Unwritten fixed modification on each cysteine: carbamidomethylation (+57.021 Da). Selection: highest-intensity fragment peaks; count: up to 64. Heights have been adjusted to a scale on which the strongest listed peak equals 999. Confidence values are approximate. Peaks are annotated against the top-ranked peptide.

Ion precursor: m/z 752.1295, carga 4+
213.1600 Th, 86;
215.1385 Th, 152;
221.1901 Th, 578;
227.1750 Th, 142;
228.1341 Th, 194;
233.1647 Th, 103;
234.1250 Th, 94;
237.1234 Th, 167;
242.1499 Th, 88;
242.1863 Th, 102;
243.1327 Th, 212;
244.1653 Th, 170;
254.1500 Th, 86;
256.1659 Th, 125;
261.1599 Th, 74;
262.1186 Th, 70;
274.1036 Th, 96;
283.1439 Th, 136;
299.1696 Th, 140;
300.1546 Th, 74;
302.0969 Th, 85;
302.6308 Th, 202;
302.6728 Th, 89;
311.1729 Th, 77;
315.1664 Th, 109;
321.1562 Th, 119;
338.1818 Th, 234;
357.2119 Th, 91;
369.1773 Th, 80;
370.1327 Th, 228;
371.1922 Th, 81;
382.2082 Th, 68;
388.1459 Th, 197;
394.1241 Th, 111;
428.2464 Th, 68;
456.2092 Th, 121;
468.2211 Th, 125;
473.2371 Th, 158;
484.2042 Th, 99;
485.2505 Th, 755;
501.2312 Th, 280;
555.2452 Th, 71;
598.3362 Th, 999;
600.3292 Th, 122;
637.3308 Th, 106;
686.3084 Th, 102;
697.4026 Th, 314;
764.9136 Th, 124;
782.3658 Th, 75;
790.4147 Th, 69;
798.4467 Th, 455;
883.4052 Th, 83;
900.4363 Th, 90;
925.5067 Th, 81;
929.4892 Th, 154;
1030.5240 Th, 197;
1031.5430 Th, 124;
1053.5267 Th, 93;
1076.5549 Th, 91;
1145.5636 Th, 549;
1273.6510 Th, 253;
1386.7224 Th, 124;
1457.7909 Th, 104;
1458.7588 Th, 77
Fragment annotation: 338.1818 (y2 +YR), 485.2505 (y3 +F), 243.1327 (y3^2+), 598.3362 (y4 +L), 697.4026 (y5 +V), 798.4467 (y6 +T), 929.4892 (y7 +M), 1030.5240 (y8 +T), 1145.5636 (y9 +D), 1273.6510 (y10 +K), 637.3308 (y10^2+), 1386.7224 (y11 +L), 1457.7909 (y12 +A), 764.9136 (y13^2+ +A), 1053.5267 (y18^2+), 274.1036 (b3 +ADS), 388.1459 (b4 +N), 501.2312 (b5 +I), 686.3084 (b7 +AN), 900.4363 (b9 +LT), 321.1562 (y2-NH3), 468.2211 (y3-NH3), 370.1327 (b4-H2O), 484.2042 (b5-NH3), 555.2452 (b6-NH3), 782.3658 (b8-NH3), 883.4052 (b9-NH3), 473.2371 (a5), 213.1600 (int VL), 215.1385 (int LT), 228.1341 (int NI), 233.1647 (int LF-CO), 242.1863 (int LK), 256.1659 (int ALA), 261.1599 (int LF), 299.1696 (int NIA), 300.1546 (int DAL), 302.0969 (int DDA), 315.1664 (int SNI), 357.2119 (int LKD), 371.1922 (int DALA), 394.1241 (int YDD), 428.2464 (int ALKD)
Interpretation: ADSNIANLTYDDALAALKDTMTVLFYR (secure, 99%)
Modifications: none | Theoretical neutral mass: 3004.4852 Da | Error: +1.2 ppm | Intensity explained: 75% | Species: Echinococcus multilocularis | Order not shown by the fragments: A1-S3, A6-N7, L8-T9, Y10-L14, Y26-R27

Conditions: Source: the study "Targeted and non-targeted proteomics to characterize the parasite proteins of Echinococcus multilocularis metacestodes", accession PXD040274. Sampled organism(s): Echinococcus multilocularis. Conditions of this sample: material: metacestode vesicle tissue; method: nanoLC C18, Q Exactive, data-dependent label-free. Proteolytic enzyme: trypsin. The peptide ions were fragmented by HCD.